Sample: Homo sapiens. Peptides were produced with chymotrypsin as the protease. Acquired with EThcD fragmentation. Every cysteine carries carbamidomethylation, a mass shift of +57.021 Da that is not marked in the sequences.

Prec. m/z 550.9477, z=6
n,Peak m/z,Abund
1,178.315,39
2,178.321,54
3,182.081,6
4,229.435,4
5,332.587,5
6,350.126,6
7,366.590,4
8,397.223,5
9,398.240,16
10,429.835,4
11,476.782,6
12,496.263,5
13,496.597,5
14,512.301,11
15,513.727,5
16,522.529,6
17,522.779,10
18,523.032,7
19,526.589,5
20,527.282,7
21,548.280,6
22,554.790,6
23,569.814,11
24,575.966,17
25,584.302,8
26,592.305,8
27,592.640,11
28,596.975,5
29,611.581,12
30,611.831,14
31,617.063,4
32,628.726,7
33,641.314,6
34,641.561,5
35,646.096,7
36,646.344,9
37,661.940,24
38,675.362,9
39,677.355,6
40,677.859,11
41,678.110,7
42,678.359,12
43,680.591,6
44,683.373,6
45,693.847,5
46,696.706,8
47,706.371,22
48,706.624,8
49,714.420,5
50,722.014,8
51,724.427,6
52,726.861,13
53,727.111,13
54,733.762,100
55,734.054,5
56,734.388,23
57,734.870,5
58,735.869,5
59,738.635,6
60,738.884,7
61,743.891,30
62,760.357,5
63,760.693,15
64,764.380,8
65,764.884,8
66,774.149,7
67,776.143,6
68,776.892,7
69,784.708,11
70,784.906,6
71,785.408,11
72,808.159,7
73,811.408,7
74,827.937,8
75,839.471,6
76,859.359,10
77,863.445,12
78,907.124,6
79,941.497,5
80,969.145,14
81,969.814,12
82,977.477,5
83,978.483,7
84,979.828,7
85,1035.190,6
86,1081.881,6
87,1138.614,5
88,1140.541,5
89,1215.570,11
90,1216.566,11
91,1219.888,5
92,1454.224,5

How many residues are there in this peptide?
29 residues long.

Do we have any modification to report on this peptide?
No reportable modification.

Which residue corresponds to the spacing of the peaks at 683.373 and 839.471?
The step is 156.098; arginine (R) has residue mass 156.101 and matches it.

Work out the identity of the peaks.
y1 +Y (182.081), z6 (859.359), z9 +EVK (1215.570), z11^2 +RV (735.869), z12^2 +G (764.380), z18^3 (722.014), z19^3 +D (760.357), c4 (398.240), c5 +E (527.282), c6 +G (584.302), c7 +V (683.373), c8 +R (839.471), c9^2 +L (476.782), c10^2 +A (512.301), c11 +D (1138.614), c11^2 (569.814), c14^2 +GPG (675.362), c17^3 +HCK (592.305), c26^3 (941.497), y11-H2O^2 (734.870), z9+H (1216.566), b15-NH3^2 (726.861), b19-NH3^2 (977.477), c17^3 iso1 (592.640), z12^2 iso1 (764.884)

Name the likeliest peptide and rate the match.
SPVPEGVRLADGPGHCKGRVEVKHQNQWY (almost certain, 99%)

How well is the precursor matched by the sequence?
Referenced to the computed m/z of 550.9468, the error is +1.7 ppm.

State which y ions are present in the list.
y1.

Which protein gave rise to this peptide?
CD5 antigen-like (CD5L, O43866), residues 132 to 160.

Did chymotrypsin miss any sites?
The enzyme failed to cut after L9 and W28, giving a count of 2.